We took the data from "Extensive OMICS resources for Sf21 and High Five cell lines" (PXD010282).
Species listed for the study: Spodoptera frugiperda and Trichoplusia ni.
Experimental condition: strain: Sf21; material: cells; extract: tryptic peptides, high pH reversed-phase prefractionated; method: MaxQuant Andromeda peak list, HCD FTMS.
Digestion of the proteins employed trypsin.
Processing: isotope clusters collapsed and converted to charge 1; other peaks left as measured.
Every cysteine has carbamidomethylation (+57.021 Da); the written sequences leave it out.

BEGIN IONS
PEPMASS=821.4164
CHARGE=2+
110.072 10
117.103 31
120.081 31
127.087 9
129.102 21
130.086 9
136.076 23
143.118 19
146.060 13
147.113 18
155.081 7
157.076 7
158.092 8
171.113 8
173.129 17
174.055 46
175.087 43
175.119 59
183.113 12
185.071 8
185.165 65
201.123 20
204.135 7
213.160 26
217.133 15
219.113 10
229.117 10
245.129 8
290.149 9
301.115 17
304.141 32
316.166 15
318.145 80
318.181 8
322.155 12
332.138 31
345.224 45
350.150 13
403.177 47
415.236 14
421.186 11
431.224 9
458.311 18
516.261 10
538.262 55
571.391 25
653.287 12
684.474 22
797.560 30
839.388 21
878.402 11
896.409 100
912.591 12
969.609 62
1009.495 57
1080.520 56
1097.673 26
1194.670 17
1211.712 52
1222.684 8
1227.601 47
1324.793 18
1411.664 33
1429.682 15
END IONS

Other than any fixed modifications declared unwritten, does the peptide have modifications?
Yes. To report: oxidation on W3.

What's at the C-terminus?
Residue: arginine (R).

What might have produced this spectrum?
#1 VIW[+15.9949]FAIGSVDSFER (good, 90%)

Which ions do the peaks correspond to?
y1+ = 175.119 | y4+ = 538.262 | y5+ = 653.287 | y7+ = 839.388 | y8+ = 896.409 | y9+ = 1009.495 | y10+ = 1080.520 | y11+ = 1227.601 | y12+ = 1429.682 | b2+ = 213.160 | b3+ = 415.236 | y1-NH3+ = 158.092 | y8-H2O+ = 878.402 | y12-H2O+ = 1411.664 | a2+ = 185.165 | internal-W[+15.9949]FA = 421.186 | F immonium = 120.081

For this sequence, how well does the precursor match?
Against the calculated m/z of 821.4172, the error is -1.0 ppm.

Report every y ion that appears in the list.
y1, y4, y5, y7, y8, y9, y10, y11 and y12.